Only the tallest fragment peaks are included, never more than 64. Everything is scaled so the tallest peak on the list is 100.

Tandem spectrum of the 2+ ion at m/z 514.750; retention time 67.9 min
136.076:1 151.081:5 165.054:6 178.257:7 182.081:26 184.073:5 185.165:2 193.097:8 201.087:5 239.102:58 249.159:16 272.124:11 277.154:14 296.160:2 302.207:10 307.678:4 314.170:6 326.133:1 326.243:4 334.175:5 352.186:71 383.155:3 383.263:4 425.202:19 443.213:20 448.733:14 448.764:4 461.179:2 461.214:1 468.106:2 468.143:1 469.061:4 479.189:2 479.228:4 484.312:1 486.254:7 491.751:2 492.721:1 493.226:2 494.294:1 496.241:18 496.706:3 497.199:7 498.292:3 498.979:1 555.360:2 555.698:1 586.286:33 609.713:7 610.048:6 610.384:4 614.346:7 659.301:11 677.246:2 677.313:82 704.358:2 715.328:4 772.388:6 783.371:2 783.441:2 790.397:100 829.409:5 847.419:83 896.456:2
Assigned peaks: y1 +Y 182.08, y2 +G 239.10, y3 +L 352.19, y5 +AY 586.29, y6 +E 715.33, b3 +EIA 314.17, b4 +E 443.21, b6 +AY 677.31, b7 +L 790.40, b8 +G 847.42, y3-H2O 334.18, b3-H2O 296.16, b4-H2O 425.20, b5-H2O 496.24, b6-H2O 659.30, b7-H2O 772.39, b8-H2O 829.41, AE internal 201.09, YL-CO internal 249.16, AEA internal 272.12, YL internal 277.15, immonium Y 136.08
Sequences that fit:
* EIAEAYLGY [0.98]
Mods: none; Molecular formula: C48H69N9O16; Monoisotopic mass: 1027.4862 Da; Bonds covered: 5 of 8; Residues whose order the peaks leave open: E1-A3, A5-Y6

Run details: This sample is of Homo sapiens origin. Recorded for this sample: material: brain tumor tissue; clinical group: medulloblastoma; extract: HLA class I immunoprecipitation (W6/32). Take into account that no protease digestion was applied to these peptides. Fragmentation was carried out by CID, with Orbitrap Fusion Lumos as the instrument.